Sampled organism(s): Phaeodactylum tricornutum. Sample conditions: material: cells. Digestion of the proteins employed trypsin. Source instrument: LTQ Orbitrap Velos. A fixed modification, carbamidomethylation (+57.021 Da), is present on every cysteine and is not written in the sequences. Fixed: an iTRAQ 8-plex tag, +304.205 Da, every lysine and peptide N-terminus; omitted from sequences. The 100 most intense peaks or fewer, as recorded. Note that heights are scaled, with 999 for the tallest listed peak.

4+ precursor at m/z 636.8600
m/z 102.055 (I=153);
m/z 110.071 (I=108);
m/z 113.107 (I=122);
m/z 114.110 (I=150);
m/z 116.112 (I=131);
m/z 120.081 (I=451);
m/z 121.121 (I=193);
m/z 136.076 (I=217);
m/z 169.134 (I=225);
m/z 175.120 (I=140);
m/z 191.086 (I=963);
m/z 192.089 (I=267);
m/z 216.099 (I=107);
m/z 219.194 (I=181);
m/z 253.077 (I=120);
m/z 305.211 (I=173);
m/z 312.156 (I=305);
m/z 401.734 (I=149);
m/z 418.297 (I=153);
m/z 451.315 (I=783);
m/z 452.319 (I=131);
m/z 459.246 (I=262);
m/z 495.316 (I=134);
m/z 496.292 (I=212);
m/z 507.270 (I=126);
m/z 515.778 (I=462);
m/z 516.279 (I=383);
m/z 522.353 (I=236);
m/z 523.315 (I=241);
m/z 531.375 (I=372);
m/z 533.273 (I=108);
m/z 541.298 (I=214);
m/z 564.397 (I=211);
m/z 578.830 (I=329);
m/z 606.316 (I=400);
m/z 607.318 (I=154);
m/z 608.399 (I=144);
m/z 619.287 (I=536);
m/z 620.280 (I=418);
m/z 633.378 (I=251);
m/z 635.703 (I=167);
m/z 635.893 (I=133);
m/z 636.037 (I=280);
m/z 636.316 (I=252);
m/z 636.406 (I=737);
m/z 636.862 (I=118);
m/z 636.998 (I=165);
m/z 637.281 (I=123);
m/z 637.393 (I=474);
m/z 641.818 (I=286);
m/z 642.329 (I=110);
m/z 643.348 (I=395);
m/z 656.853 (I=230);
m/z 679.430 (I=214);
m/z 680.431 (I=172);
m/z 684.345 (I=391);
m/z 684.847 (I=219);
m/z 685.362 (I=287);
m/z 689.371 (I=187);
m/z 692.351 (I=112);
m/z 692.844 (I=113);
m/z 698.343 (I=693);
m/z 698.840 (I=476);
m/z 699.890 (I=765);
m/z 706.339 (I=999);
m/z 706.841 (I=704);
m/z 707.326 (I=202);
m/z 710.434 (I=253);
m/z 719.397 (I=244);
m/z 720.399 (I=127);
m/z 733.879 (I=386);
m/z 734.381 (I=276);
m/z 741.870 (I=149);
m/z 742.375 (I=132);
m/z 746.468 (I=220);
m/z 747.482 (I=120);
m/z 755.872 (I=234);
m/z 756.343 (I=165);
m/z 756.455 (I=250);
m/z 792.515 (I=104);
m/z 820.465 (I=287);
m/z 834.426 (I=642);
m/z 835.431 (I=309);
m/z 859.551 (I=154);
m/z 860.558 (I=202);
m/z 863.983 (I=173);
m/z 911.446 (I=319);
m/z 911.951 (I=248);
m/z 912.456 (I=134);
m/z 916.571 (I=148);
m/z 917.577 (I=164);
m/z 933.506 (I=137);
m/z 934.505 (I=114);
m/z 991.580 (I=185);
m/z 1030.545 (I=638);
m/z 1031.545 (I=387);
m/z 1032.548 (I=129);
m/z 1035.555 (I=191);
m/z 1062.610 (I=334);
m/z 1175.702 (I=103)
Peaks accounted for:
y1	451.32
b2	531.38
b7	1062.61
y11++	685.36
y4	710.43
y2	522.35
y10++	656.85
Imm-Y	136.08
tag reporter	121.12
b6	991.58
cleaved tag	305.21
Imm-E	102.06
b1	418.30
tag reporter	114.11
y1 isotope	452.32
tag reporter	116.11
tag reporter	113.11
b8	1175.70
Proposed peptide: LLPSFEALGPDGGYLSTAK
How sure: 99%
Close rivals: none close
Molecular formula: C103[13C]14H186N26[15N]2O34
Monoisotopic mass: 2543.4097 Da
Error: +0.5 ppm
Share of listed intensity explained: 16%
Taxon: Phaeodactylum tricornutum
Stretches of unproven order: P3-E6, P10-L15, S16-T17